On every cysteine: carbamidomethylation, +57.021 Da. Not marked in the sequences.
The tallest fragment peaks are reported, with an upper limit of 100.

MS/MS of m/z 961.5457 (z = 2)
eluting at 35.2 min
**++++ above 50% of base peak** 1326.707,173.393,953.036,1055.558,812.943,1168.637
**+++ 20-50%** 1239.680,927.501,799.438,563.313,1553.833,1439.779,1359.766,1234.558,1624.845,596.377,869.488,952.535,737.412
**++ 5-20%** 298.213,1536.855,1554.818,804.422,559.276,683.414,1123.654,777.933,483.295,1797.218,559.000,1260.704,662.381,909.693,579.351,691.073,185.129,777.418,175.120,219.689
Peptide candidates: {"ALIANLSAIQQHVTTSVR": "99%"}
Modifications: none
Elemental formula: C83H144N26O26
Theoretical neutral mass: 1921.0745 Da
Precursor error: +1.2 ppm
Matched intensity: 79%
Fragment assignments: 175.120: y1 | 563.313: y5 | 662.381: y6 | 799.438: y7 | 927.501: y8 | 1055.558: y9 | 1168.637: y10 | 1239.680: y11 | 1326.707: y12 | 1439.779: y13 | 1553.833: y14 | 777.418: y14²⁺ | 1624.845: y15 | 812.943: y15²⁺ | 869.488: y16²⁺ | 185.129: b2 | 298.213: b3 | 483.295: b5 | 596.377: b6 | 683.414: b7 | 1123.654: b11 | 1260.704: b12 | 1359.766: b13 | 804.422: y15-NH3²⁺ | 579.351: b6-NH3 | 737.412: b8-NH3 | 952.535: precursor-H2O²⁺ | 953.036: precursor-NH3²⁺

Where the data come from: Species of origin: Ferrimicrobium acidiphilum DSM 19497. Conditions of this sample: run type: fraction series; strain: DSM 19497; material: cells; fraction: basic reverse phase fraction 05. The digestion used trypsin. Data were collected with HCD fragmentation on Orbitrap Fusion.